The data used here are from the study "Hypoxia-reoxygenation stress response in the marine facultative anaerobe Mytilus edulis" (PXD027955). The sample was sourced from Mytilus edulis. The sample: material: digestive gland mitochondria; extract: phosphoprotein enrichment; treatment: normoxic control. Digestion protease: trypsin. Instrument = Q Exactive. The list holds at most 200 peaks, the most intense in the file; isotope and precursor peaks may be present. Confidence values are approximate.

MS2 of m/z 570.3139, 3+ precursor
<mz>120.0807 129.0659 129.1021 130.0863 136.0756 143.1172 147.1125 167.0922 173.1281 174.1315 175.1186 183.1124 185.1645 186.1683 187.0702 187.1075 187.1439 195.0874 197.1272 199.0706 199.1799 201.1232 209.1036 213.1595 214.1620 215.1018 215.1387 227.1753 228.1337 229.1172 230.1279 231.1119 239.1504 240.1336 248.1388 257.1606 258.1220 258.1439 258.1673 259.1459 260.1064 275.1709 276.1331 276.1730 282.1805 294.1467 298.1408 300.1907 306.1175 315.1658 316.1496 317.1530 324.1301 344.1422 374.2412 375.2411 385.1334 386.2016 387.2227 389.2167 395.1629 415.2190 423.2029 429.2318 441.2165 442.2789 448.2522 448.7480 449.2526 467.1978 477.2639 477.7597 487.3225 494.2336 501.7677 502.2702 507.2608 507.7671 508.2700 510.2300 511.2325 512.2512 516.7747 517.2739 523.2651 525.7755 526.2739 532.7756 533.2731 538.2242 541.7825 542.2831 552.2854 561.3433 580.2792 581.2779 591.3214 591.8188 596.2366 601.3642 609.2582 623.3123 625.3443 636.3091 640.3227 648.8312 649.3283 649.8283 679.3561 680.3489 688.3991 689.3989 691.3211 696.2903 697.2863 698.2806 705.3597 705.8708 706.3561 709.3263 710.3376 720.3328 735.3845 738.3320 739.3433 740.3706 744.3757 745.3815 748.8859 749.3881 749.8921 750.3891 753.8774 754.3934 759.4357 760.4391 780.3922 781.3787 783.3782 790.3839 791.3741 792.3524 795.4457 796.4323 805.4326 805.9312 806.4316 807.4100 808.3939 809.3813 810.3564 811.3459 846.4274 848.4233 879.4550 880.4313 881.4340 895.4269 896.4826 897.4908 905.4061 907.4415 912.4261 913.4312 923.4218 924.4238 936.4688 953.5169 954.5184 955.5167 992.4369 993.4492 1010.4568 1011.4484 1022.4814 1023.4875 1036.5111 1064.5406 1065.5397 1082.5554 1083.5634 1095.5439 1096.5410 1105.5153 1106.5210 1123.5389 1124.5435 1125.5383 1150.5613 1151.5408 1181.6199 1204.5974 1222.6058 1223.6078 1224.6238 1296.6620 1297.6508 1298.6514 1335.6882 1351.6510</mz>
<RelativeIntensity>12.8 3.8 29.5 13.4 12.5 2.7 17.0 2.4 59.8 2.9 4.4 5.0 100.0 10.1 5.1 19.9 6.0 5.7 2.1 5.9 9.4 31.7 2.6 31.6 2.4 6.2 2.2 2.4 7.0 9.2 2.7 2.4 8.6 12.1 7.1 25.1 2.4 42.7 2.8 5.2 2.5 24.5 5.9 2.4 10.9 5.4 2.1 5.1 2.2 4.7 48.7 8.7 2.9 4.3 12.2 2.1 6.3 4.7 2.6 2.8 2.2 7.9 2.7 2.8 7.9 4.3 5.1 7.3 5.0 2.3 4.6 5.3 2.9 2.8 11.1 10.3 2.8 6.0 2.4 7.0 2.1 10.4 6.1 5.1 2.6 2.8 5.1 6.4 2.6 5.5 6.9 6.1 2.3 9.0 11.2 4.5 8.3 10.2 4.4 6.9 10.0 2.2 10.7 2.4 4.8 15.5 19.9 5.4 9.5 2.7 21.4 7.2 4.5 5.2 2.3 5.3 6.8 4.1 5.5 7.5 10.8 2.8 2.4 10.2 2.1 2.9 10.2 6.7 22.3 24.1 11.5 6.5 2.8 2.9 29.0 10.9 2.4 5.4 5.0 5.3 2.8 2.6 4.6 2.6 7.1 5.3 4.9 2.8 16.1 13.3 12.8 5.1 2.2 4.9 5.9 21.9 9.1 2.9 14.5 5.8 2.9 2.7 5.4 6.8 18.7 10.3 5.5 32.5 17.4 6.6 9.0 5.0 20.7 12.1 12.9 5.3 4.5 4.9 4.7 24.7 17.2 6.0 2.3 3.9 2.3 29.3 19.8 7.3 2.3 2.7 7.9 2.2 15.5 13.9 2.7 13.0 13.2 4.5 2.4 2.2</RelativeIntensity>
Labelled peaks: 147.11 is y1 +K | 275.17 is y2 +Q | 374.24 is y3 +V | 487.32 is y4 +L | 601.36 is y5 +N | 688.40 is y6 +S | 759.44 is y7 +A | 896.48 is y8 +H | 448.75 is y8^2+ | 953.52 is y9 +G | 477.26 is y9^2+ | 1082.56 is y10 +E | 541.78 is y10^2+ | 1181.62 is y11 +V | 591.32 is y11^2+ | 1296.66 is y12 +D | 648.83 is y12^2+ | 705.36 is y13^2+ +I | 748.89 is y14^2+ +S | 805.43 is y15^2+ +L | 213.16 is b2 +VL | 300.19 is b3 +S | 1222.61 is b12 | 1335.69 is b13 +L | 129.10 is y1-18 | 130.09 is y1-17 | 257.16 is y2-18 | 258.14 is y2-17 | 879.46 is y8-17 | 1064.54 is y10-18 | 532.78 is y10-18^2+ | 640.32 is y12-17^2+ | 740.37 is y14-17^2+ | 796.43 is y15-18^2+ | 282.18 is b3-18 | 1204.60 is b12-18 | 185.16 is a2 | 298.14 is SID-18 internal | 306.12 is EGH-18 internal | 315.17 is SNL internal | 316.15 is SID internal | 324.13 is EGH internal | 344.14 is DVE internal | 386.20 is ASNL internal | 415.22 is SIDV internal | 429.23 is LSID internal | 186.17 is a2 iso1 | 214.16 is b2 iso1 | 259.15 is y2-17 iso1 | 276.17 is y2 iso1 | 317.15 is SID internal iso1 | 375.24 is y3 iso1 | 449.25 is y8^2+ iso1 | 533.27 is y10-18^2+ iso1 | 542.28 is y10^2+ iso1 | 591.82 is y11^2+ iso1 | 649.33 is y12^2+ iso1 | 649.83 is y12^2+ iso2 | 689.40 is y6 iso1 | 749.39 is y14^2+ iso1 | 749.89 is y14^2+ iso2 | 750.39 is y14^2+ iso3 | 760.44 is y7 iso1 | 805.93 is y15^2+ iso1 | 806.43 is y15^2+ iso2 | 897.49 is y8 iso1 | 954.52 is y9 iso1 | 955.52 is y9 iso2 | 1065.54 is y10-18 iso1 | 1083.56 is y10 iso1 | 1223.61 is b12 iso1
Proposed sequence: VLSIDVEGHASNLVQK [99%]
Elemental formula: C74H125N21O25
Explained intensity: 50%
Backbone bonds with an ion: 15 of 15
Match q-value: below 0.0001
Source protein: HLCS (MEDL_61781, A0A8S3V5V8)
Residues: 182-197
Protein's organism: Mytilus edulis
Neutral mass: 1707.920 Da
Order not shown by the fragments: none